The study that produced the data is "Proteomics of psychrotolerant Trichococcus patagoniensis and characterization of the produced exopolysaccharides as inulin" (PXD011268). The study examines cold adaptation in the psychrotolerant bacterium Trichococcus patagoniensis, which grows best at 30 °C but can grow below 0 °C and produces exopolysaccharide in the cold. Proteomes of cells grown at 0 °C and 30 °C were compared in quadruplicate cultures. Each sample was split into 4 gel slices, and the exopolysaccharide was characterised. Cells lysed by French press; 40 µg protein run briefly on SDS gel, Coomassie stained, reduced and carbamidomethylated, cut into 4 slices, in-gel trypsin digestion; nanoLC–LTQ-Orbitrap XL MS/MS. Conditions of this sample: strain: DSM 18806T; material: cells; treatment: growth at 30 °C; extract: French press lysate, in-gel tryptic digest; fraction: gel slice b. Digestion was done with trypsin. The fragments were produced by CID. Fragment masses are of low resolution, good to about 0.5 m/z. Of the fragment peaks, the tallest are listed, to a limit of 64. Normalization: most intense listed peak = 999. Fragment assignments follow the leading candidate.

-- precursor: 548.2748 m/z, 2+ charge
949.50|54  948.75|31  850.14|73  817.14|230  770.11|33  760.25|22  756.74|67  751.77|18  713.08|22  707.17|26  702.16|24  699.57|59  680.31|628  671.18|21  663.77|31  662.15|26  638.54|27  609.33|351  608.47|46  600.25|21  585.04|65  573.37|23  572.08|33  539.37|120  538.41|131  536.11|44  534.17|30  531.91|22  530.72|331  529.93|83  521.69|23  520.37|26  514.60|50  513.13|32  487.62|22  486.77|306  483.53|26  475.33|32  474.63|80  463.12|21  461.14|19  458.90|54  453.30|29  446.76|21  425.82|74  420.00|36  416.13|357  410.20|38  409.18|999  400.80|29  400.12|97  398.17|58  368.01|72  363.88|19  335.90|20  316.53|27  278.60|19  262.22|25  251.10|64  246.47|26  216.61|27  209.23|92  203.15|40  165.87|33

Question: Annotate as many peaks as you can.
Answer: y(5) at 609.33 | y(6) +A at 680.31 | y(7) +H at 817.14 | y(7)^2 at 409.18 | b(3) +FMH at 416.13 | b(8) at 949.50 | y(7)-H2O^2 at 400.12 | b(3)-H2O at 398.17 | a(2) at 251.10

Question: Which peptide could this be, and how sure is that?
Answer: FMHAPEHVK, probability 0.99

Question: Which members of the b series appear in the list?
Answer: b3 and b8.

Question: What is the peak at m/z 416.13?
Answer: The peak at m/z 416.13 is assigned to b(3), which represents the first 3 residues (FMH), charge 1+.

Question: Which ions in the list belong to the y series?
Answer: y5, y6 and y7.